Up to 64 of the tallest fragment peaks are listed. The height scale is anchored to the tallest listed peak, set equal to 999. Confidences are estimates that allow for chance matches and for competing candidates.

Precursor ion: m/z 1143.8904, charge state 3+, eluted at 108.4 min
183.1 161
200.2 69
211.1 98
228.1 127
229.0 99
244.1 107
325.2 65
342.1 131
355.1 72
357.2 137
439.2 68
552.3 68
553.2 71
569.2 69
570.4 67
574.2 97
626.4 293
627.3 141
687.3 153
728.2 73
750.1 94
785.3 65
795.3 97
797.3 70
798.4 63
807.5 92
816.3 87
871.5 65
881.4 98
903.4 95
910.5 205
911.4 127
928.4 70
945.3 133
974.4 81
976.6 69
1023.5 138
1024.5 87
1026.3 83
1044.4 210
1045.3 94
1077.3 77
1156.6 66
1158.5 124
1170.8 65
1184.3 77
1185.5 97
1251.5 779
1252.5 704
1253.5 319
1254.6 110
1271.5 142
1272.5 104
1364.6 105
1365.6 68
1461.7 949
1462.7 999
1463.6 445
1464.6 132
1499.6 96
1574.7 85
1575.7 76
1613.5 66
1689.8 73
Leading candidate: SNDKELEEVNLNNIQDIPIPMLSELCEAMK (confidence 0.99)
PTMs: none
Molecular formula: C145H241N37O52S3
Backbone bonds with an ion: 14 of 29
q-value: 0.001
Species: Homo sapiens
Residues whose order the peaks leave open: S1-E5, I14-Q15, P20-L22, S23-K30
Peak annotations: 910.5 y8, 1251.5 y11, 626.4 y11(2+), 1364.6 y12, 1461.7 y13, 1574.7 y14, 1689.8 y15, 574.2 b5, 687.3 b6, 816.3 b7, 945.3 b8, 1044.4 b9, 1158.5 b10, 1271.5 b11, 1499.6 b13, 750.1 b13(2+), 1026.3 b9-H2O, 1023.5 y9 or y18(2+), 911.4 y8+i, 1045.3 b9+i, 1252.5 y11+i, 1272.5 b11+i, 1365.6 y12+i, 1462.7 y13+i, 1575.7 y14+i

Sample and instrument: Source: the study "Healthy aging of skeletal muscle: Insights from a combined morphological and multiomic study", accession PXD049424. Source organism: Homo sapiens. Recorded for this sample: material: skeletal muscle biopsy; clinical group: healthy (no neuromuscular disorder); extract: whole tissue protein lysate, tryptic digest. The digest was prepared with trypsin. MS2 spectra: HCD, acquired on Orbitrap Fusion Lumos. Fragment tolerance: 0.5 m/z.